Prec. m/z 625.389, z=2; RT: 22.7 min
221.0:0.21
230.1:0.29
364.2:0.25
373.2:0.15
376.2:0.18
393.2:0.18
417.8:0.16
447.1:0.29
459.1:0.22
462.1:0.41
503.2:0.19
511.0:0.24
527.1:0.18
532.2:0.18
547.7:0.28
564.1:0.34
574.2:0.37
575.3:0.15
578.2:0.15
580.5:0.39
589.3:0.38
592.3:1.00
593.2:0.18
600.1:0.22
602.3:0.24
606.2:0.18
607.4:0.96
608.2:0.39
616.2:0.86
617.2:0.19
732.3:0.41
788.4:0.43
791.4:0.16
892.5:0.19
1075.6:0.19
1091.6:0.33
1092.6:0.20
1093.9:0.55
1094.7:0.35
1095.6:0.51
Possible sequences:
  K(+229.16)TAMAAAK(+229.16) [85%]
PTMs: a TMT 6/10/11-plex tag on K1 and a TMT 6/10/11-plex tag on K8; Molecular formula: C49[13C]8H102N12[15N]2O14S; Calculated mass: 1248.7630 Da; Intensity explained: 21%; Bond coverage: 6 of 7; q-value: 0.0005; Source protein: Large ribosomal subunit protein eL24 (RPL24, P83731); Position in protein: 124-131; Organism: Homo sapiens; Measured neutral mass: 1248.763 Da; Residues the ladder does not order: A3-M4
Fragment annotation: 376.2 -> y1; 447.1 -> y2; 589.3 -> y4; 791.4 -> y6; 892.5 -> y7; 459.1 -> b2; 732.3 -> b5; 616.2 -> prec-H2O++

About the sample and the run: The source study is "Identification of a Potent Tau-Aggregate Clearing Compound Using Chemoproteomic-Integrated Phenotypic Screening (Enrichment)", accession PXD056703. The sample analysed here came from Homo sapiens. Conditions of this sample: strain: SH-SY5Y; material: cell lysate; extract: streptavidin enrichment of probe-labelled proteins. For digestion, trypsin was used. Acquisition: CID on Orbitrap Fusion Lumos. Fragment tolerance: 0.5 m/z.